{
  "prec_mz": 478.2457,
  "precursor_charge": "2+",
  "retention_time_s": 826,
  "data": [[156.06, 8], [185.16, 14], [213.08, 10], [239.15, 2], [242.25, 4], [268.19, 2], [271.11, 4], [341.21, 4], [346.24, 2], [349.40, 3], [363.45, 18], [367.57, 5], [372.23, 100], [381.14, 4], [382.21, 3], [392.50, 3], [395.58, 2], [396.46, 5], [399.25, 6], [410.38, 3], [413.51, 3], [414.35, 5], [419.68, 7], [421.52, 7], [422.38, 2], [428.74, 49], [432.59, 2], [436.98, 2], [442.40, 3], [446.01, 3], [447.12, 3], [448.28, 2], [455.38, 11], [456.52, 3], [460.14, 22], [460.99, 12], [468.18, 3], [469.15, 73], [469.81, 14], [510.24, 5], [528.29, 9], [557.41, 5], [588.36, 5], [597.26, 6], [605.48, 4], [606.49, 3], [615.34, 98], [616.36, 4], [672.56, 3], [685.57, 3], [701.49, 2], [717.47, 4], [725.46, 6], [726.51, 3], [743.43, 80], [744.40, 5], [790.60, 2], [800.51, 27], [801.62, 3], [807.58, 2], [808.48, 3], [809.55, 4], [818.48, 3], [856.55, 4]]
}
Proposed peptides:
1. VLKSEQDH (0.99)
PTMs: none
Monoisotopic mass: 954.4771 Da
Matched intensity: 75%
Bond coverage: 7 of 7
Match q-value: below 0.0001
Taxon: Staphylococcus aureus
Precursor neutral mass: 954.477 Da
Annotated peaks:
  156.06 y1+
  185.16 a2+
  213.08 b2+
  271.11 y2+
  363.45 y6-H2O++
  372.23 y6++
  399.25 y3+
  410.38 b4-H2O+
  428.74 y7++
  469.15 p-H2O++
  510.24 y4-H2O+
  528.29 y4+
  557.41 b5+
  597.26 y5-H2O+
  615.34 y5+
  616.36 y5+ M+1
  685.57 b6+
  725.46 y6-H2O+
  726.51 y6-H2O+ M+1
  743.43 y6+
  744.40 y6+ M+1
  800.51 b7+
  801.62 b7+ M+1
  856.55 y7+

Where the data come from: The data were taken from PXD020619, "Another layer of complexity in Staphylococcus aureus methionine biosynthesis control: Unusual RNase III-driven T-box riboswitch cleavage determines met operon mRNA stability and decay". Material from Staphylococcus aureus subsp. aureus str. Newman was analysed. Digest: trypsin. Peptide fragmentation: CID. Low-resolution MS/MS; allow 0.5 m/z on fragment masses.